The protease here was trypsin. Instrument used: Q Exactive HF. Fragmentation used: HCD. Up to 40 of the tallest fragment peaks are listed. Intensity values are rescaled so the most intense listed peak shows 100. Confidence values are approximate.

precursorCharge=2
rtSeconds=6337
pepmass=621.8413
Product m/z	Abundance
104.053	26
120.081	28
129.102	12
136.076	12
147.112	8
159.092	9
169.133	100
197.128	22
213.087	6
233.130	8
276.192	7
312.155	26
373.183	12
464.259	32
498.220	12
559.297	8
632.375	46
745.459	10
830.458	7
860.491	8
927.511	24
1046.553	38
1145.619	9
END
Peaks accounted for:
* 169.133 = a2
* 632.375 = y5
* 1046.553 = y9
* 120.081 = imm F
* 312.155 = b3
* 197.128 = b2
* 129.102 = y1-H2O
* 498.220 = b5
* 745.459 = y6
* 1145.619 = y10
* 147.112 = y1
* 860.491 = y7
Peptide matches:
1. PVDADIPFQLK | 99%
PTMs: none
Formula: C58H91N13O17
Error: +2.0 ppm
Cleavages seen: 7 of 10
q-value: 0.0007
Measured neutral mass: 1241.668 Da